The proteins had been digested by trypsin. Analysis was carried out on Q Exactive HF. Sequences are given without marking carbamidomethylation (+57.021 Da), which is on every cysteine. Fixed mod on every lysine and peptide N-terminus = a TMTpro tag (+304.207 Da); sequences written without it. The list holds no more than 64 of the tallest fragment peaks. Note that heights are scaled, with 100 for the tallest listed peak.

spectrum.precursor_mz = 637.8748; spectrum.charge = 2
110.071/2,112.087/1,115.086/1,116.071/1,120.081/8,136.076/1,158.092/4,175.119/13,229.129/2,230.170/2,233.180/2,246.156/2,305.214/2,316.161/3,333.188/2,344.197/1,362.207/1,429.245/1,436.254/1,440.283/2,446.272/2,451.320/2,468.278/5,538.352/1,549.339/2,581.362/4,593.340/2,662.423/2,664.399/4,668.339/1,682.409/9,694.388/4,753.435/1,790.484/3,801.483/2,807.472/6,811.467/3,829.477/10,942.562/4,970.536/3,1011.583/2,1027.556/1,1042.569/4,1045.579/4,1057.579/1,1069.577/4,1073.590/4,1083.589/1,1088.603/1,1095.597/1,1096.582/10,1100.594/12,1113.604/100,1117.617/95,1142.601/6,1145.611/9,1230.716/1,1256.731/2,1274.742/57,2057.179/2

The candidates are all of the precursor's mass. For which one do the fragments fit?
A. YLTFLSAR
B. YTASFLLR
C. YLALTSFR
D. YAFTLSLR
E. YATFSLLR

(A)
In terms of matched b and y ions, the counts are 12 for A, 3 for B, 5 for C, 3 for D and 3 for E.

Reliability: 99%
Explained peaks: 112.087: immonium R-NH3, 120.081: immonium F, 136.076: immonium Y, 158.092: y1-NH3, 175.119: y1, 229.129: y2-NH3, 246.156: y2, 305.214: intact tag, 316.161: y3-NH3, 333.188: y3, 344.197: internal LTF-H2O, 362.207: internal LTF, 429.245: y4-NH3, 440.283: a1, 446.272: y4, 468.278: b1, 581.362: b2, 593.340: y5, 664.399: b3-H2O, 682.409: b3, 694.388: y6, 801.483: a4, 807.472: y7, 811.467: b4-H2O, 829.477: b4, 942.562: b5, 1011.583: b6-H2O, 1274.742: precursor